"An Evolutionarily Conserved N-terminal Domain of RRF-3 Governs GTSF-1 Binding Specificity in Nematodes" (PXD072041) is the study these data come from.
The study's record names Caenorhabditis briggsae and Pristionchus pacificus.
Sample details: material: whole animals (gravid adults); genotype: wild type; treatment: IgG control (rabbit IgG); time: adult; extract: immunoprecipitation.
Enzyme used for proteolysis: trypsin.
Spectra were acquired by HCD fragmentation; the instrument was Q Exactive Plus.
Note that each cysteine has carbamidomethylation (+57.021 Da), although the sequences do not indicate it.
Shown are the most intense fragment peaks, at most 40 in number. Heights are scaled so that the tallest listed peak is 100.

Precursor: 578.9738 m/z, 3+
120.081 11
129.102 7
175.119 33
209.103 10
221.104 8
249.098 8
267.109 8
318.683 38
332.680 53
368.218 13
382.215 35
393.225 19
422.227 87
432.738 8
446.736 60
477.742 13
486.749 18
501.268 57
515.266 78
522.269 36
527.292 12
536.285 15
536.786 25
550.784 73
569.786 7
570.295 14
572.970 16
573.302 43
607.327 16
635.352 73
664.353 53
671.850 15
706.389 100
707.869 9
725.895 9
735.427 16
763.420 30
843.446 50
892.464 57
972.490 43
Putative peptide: LREQHVEHAIEAFR (99%)
Mods: none; Elemental formula: C76H119N25O22; Share of listed intensity explained: 85%; Bonds covered: 9 of 13; Neutral mass: 1733.900 Da
Peak identities:
120.081	Imm-F
175.119	y1
209.103	int. HA
249.098	int. EH-H2O
267.109	int. EH
332.680	b5^2+
382.215	b6^2+
393.225	y3
422.227	y7^2+
446.736	b7^2+
477.742	y8-H2O^2+
486.749	y8^2+
515.266	b8^2+
522.269	y4
527.292	b4
536.285	y9^2+
550.784	b9^2+
572.970	p-H2O^3+
573.302	p-NH3^3+
607.327	b10^2+
635.352	y5
664.353	b5
671.850	b11^2+
706.389	y6
735.427	a6
763.420	b6
843.446	y7
892.464	b7
972.490	y8